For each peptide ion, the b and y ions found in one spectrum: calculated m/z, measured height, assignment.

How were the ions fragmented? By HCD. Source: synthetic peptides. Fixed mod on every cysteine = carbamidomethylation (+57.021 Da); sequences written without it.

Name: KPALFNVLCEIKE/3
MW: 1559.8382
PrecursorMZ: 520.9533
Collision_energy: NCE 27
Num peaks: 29
148.060 13 y1
226.155 1 b2
276.155 23 y2
279.176 1 b5^2
297.192 1 b3
336.197 16 b6^2
339.660 16 y5^2
385.732 15 b7^2
389.239 12 y3
396.202 18 y6^2
410.276 12 b4
442.274 2 b8^2
445.736 2 y7^2
502.758 1 y8^2
518.282 14 y4
522.289 1 b9^2
557.345 13 b5
586.810 2 b10^2
671.388 65 b6
678.313 100 y5
716.879 1 y12^2
770.456 67 b7
791.397 39 y6
883.540 7 b8
890.465 3 y7
1004.508 1 y8
1043.571 1 b9
1172.613 2 b10
1285.697 1 b11

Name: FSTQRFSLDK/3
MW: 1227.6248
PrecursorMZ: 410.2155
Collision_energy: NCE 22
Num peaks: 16
147.113 5 y1
235.108 8 b2
262.140 2 y2
310.661 1 b5^2
375.224 1 y3
383.216 1 y6^2
384.195 1 b6^2
447.246 5 y7^2
462.256 1 y4
484.253 1 b8^2
497.769 58 y8^2
541.285 100 y9^2
609.324 1 y5
620.315 1 b5
765.425 1 y6
893.484 1 y7

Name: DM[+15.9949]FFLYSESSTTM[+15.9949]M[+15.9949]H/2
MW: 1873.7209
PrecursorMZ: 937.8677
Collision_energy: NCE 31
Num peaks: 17
156.077 9 y1
263.070 100 b2
303.112 10 y2
410.138 87 b3
450.148 11 y3
551.195 13 y4
557.206 28 b4
652.243 7 y5
670.291 12 b5
739.275 8 y6
826.307 18 y7
833.354 4 b6
955.350 8 y8
1042.382 28 y9
1205.445 25 y10
1318.529 9 y11
1465.597 4 y12

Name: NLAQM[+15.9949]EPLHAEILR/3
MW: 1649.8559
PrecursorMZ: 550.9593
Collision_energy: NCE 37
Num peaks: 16
175.119 33 y1
228.134 31 b2
288.203 4 y2
299.171 14 b3
369.716 31 y6^2
401.287 11 y3
426.259 3 y7^2
474.785 32 y8^2
601.367 53 y5
612.824 5 y10^2
676.853 3 y11^2
712.372 8 y12^2
738.426 39 y6
851.510 15 y7
948.562 100 y8
1077.605 19 y9

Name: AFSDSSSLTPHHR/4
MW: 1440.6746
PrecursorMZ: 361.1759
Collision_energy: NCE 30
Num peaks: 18
156.593 1 y2^2
175.119 40 y1
219.113 18 b2
225.122 32 y3^2
273.648 41 y4^2
306.145 5 b3
312.178 34 y2
324.172 14 y5^2
380.714 1 y6^2
421.172 4 b4
424.230 4 y7^2
449.237 26 y3
467.746 1 y8^2
511.262 1 y9^2
546.290 100 y4
647.337 26 y5
760.421 6 y6
847.453 3 y7

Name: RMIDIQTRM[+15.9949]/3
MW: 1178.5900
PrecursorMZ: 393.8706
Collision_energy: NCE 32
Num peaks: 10
166.053 15 y1
201.120 5 b3^2
288.149 14 b2
322.154 2 y2
401.233 15 b3
423.202 19 y3
516.260 100 b4
551.261 11 y4
629.344 7 b5
664.345 1 y5